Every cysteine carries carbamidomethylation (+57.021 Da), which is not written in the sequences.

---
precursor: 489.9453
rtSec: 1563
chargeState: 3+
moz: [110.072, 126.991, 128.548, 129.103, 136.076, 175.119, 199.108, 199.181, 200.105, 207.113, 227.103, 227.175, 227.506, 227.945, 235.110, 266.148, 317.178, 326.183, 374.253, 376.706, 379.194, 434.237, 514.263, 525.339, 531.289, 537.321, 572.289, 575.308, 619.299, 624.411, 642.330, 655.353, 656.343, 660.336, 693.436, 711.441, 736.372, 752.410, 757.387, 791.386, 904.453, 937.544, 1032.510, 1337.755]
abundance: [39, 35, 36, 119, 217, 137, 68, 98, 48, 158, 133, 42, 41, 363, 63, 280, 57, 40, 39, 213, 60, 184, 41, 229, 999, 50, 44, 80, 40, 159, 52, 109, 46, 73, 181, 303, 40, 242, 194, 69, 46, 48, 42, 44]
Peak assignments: y1+ +R (175.12); y4+ +GTT (434.24); y5+ +P (531.29); y5++ (266.15); y6+ +E (660.34); y7+ +P (757.39); y7++ (379.19); b5+ (525.34); b6+ +V (624.41); b7+ +S (711.44); b9+ +PE (937.54); y5-NH3+ (514.26); y6-H2O+ (642.33); b7-H2O+ (693.44); int. PE-CO (199.11); int. PE (227.10)
Best candidate: KPVSIVSPEPGTTR, 0.99
Modified residues: none
Chemical formula: C64H110N18O21
Precursor mass error: +3.3 ppm
Bonds covered: 7 of 13
Observed mass: 1466.814 Da

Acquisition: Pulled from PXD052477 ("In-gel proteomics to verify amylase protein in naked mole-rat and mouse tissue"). Species listed for the study: Mus musculus and Heterocephalus glaber. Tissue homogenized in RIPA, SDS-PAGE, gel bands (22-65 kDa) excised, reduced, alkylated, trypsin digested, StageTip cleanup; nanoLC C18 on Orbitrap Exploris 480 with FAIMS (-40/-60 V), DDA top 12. The sample: extract: in-gel tryptic digest. Proteins were subjected to digestion with trypsin. Acquisition: HCD on Orbitrap Exploris 480.